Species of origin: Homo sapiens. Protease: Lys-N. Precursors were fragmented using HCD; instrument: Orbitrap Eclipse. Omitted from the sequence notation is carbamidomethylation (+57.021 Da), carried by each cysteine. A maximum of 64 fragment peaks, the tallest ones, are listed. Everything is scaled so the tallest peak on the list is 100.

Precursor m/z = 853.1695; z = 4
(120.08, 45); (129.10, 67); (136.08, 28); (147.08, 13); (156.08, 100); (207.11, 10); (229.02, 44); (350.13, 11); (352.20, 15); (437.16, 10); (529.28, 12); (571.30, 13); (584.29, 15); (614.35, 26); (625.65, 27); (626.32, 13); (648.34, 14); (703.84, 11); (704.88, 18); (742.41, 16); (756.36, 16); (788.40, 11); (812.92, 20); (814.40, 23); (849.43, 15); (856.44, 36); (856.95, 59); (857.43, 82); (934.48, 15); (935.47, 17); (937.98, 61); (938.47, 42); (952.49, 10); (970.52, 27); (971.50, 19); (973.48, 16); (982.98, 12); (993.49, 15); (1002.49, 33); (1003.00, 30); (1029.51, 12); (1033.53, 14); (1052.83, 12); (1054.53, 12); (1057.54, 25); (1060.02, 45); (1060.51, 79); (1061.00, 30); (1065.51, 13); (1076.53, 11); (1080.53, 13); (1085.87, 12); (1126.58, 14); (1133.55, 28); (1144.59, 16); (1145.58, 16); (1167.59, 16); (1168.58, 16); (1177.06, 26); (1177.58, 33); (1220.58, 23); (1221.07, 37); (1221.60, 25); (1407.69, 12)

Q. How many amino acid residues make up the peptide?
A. It contains 30 residues.

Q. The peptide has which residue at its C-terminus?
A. The residue is histidine (H).

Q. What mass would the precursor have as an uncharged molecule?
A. 3408.649 Da [(m/z − 1.00728) × 4].

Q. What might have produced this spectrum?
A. KLGESVQDLSSFDEYSSELKSGRLEWSPVH (99%)

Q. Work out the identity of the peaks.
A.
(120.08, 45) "imm. F"; (129.10, 67) "?"; (136.08, 28) "imm. Y"; (147.08, 13) "?"; (156.08, 100) "y1"; (207.11, 10) "?"; (229.02, 44) "?"; (350.13, 11) "int. SFD"; (352.20, 15) "y3"; (437.16, 10) "int. SSFD"; (529.28, 12) "b10++"; (571.30, 13) "y15+++"; (584.29, 15) "y10++"; (614.35, 26) "b6"; (625.65, 27) "y16+++"; (626.32, 13) "?"; (648.34, 14) "y11++"; (703.84, 11) "b13++"; (704.88, 18) "y12++"; (742.41, 16) "b7"; (756.36, 16) "?"; (788.40, 11) "?"; (812.92, 20) "y14++"; (814.40, 23) "?"; (849.43, 15) "y7-H2O"; (856.44, 36) "y15++"; (856.95, 59) "y15++ iso1"; (857.43, 82) "b8"; (934.48, 15) "?"; (935.47, 17) "?"; (937.98, 61) "y16++"; (938.47, 42) "?"; (952.49, 10) "b9-H2O"; (970.52, 27) "b9"; (971.50, 19) "?"; (973.48, 16) "?"; (982.98, 12) "?"; (993.49, 15) "y17-H2O++"; (1002.49, 33) "y17++"; (1003.00, 30) "?"; (1029.51, 12) "?"; (1033.53, 14) "?"; (1052.83, 12) "?"; (1054.53, 12) "?"; (1057.54, 25) "b10"; (1060.02, 45) "y18++"; (1060.51, 79) "y18++ iso1"; (1061.00, 30) "?"; (1065.51, 13) "?"; (1076.53, 11) "?"; (1080.53, 13) "?"; (1085.87, 12) "?"; (1126.58, 14) "b11-H2O"; (1133.55, 28) "y19++"; (1144.59, 16) "b11"; (1145.58, 16) "?"; (1167.59, 16) "y10"; (1168.58, 16) "?"; (1177.06, 26) "y20++"; (1177.58, 33) "?"; (1220.58, 23) "y21++"; (1221.07, 37) "?"; (1221.60, 25) "?"; (1407.69, 12) "?"

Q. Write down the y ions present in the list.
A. y1, y3, y10, y11, y12, y14, y15, y16, y17, y18, y19, y20 and y21.

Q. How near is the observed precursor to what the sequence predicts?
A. Compared with the calculated m/z (853.1691), the error amounts to +0.4 ppm.

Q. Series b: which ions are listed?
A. b6, b7, b8, b9, b10, b11 and b13.

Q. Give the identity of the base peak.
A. The ion at m/z 156.08 is y1, corresponding to the last residue (H), charge 1+.